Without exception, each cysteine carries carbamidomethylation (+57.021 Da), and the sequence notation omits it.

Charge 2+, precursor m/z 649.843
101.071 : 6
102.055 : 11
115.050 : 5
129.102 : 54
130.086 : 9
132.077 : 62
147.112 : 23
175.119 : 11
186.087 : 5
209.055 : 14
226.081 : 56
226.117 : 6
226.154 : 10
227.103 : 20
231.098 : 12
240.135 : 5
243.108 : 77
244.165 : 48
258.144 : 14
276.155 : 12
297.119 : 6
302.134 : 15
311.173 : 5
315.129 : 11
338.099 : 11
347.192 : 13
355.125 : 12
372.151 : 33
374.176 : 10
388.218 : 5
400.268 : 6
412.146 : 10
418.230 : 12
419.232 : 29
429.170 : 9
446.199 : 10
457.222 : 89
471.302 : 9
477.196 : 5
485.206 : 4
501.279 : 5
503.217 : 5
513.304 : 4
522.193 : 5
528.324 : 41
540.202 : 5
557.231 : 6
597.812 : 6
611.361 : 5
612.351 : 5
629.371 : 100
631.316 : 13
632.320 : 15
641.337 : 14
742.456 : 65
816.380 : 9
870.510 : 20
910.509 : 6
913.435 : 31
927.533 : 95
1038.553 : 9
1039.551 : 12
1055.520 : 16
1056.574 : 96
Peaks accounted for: 101.071 is imm Q, 102.055 is imm E, 129.102 is y1-H2O, 130.086 is y1-NH3, 147.112 is y1, 186.087 is int GQ, 226.081 is b2-NH3, 226.154 is y2-H2O, 243.108 is b2, 244.165 is y2, 297.119 is int QEG-H2O, 315.129 is int QEG, 355.125 is b3-NH3, 372.151 is b3, 400.268 is y3, 412.146 is b4-NH3, 429.170 is b4, 471.302 is y4, 528.324 is y5, 540.202 is b5-NH3, 557.231 is b5, 611.361 is y6-H2O, 629.371 is y6, 742.456 is y7, 870.510 is y8, 910.509 is y9-NH3, 927.533 is y9, 1039.551 is y10-NH3, 1055.520 is b10, 1056.574 is y10
Peptide matches:
1. NQEGQITGARPK (prob. 99%)
Modified residues: none; Molecular formula: C53H91N19O19; Theoretical neutral mass: 1297.6739 Da; Bond coverage: 10 of 11; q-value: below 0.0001; Observed mass: 1297.671 Da

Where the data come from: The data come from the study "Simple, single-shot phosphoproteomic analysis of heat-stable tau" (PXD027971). The study covers Macaca mulatta and Rattus norvegicus. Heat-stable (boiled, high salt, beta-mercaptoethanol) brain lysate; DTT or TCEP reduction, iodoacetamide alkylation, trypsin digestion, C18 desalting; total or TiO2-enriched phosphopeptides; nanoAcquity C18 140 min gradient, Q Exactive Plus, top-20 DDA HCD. Experimental condition: material: dorsolateral prefrontal cortex; time: 28.6 years of age; age group: aged; extract: heat-stable fraction, total lysate (unenriched). Digestion: trypsin.